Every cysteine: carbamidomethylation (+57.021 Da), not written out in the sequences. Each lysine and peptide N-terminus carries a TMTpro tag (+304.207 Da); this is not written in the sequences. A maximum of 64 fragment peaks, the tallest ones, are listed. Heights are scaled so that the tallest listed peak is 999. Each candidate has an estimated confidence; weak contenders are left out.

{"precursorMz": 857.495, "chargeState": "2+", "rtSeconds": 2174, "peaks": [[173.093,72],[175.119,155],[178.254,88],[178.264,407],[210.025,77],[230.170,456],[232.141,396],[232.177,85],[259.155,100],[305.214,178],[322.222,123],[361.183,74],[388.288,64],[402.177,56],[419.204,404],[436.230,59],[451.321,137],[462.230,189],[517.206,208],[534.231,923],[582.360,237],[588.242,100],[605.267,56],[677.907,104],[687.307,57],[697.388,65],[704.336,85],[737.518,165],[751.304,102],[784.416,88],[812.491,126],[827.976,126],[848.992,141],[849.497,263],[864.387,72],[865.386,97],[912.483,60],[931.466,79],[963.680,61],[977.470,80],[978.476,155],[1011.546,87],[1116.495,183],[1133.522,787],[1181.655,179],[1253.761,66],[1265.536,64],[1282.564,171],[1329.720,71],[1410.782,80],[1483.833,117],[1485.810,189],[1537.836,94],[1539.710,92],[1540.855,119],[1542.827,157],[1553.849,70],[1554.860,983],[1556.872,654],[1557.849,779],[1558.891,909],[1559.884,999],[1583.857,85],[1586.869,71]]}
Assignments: y1 at 175.119; y2 at 232.141; y3 at 361.183; y4 at 462.230; y6 at 751.304; y7 at 864.387; y8 at 977.470; b1 at 737.518; b3 at 963.680; whole tag at 305.214
Candidate peptides: {"KLLCETEGR": 0.90}
Calculated monoisotopic mass: 1712.9740 Da; Share of listed intensity explained: 11%; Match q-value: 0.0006; Species: Mus musculus; Measured neutral mass: 1712.975 Da; Residues the ladder does not order: C4-E5

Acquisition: Organism(s): Mus musculus. Proteins were cut into peptides with trypsin. MS instrument: Orbitrap Fusion Lumos | fragmentation: HCD.